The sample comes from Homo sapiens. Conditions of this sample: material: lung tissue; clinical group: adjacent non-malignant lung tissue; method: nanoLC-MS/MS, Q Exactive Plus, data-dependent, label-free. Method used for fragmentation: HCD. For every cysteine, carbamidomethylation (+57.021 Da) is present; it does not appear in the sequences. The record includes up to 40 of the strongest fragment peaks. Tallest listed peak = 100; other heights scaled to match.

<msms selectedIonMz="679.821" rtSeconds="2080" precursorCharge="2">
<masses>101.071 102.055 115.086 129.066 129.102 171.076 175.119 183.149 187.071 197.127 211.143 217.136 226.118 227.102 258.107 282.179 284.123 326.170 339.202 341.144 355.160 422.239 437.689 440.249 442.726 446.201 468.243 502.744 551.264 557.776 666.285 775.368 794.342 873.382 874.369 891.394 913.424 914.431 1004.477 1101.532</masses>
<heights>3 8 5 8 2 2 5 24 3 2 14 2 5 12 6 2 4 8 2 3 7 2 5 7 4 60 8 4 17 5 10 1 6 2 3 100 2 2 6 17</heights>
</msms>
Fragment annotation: 175.119 y1 +R | 551.264 y5 | 666.285 y6 +N[Deamidated] | 794.342 y7 +Q | 891.394 y8 +P | 446.201 y8++ | 1004.477 y9 +L | 502.744 y9++ | 1101.532 y10 +P | 129.066 b2 +AG | 258.107 b3 +E | 355.160 b4 +P | 468.243 b5 +L | 873.382 y8-H2O | 874.369 y8-NH3 | 437.689 y8-NH3++ | 101.071 a2 | 440.249 a5 | 183.149 int. PL-CO | 187.071 int. GE | 211.143 int. PL | 226.118 int. PQ | 227.102 int. EP | 284.123 int. GEP | 339.202 int. LPQ | 341.144 int. PQN[Deamidated] | 102.055 immonium E
Putative IDs:
1) AGEPLPQN[Deamidated]SSMAR, probability 0.99
Modifications: deamidation on N8; Molecular formula: C55H91N17O21S; Calculated monoisotopic mass: 1357.6296 Da; Bond coverage: 8 of 12; Protein's organism: Homo sapiens; Precursor neutral mass: 1357.627 Da; Order taken from the database: A1-G2, S9-A12